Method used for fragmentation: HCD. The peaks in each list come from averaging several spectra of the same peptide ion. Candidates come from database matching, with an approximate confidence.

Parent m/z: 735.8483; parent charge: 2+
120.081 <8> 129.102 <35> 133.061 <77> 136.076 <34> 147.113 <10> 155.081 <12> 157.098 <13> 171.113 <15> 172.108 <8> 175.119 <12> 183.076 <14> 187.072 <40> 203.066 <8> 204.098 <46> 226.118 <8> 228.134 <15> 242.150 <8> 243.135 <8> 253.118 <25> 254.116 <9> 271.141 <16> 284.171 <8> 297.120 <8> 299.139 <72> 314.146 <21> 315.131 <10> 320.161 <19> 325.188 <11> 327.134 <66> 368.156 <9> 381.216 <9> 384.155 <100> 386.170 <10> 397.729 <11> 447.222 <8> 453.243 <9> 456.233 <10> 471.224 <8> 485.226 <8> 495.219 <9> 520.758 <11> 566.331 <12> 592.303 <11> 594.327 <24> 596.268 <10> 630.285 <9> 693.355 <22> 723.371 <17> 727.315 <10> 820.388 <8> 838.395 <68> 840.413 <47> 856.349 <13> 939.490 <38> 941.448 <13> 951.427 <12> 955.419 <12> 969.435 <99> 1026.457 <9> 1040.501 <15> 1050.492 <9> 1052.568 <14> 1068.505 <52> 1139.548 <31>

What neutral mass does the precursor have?
The neutral mass is 1469.682 Da, from (m/z − 1.00728) × 2.

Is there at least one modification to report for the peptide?
No, nothing to report.

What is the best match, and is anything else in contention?
1. IETHLEDMVAQAN (very strong)

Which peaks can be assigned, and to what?
y1	133.061
y2-NH3	187.072
y2	204.098
b2	243.135
int. AQA	271.141
y3-H2O	314.146
y3-NH3	315.131
int. ETH	368.156
y4-NH3	386.170
b8^2+	485.226
int. HLED	495.219
a5	566.331
b5	594.327
b6	723.371
b7-H2O	820.388
b7	838.395
a8	941.448
b8-H2O	951.427
b8	969.435
a9	1040.501
b9-H2O	1050.492
b9	1068.505
b10	1139.548

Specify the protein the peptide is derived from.
Protein YdgA (ydgA, P77804), residues 29 to 41.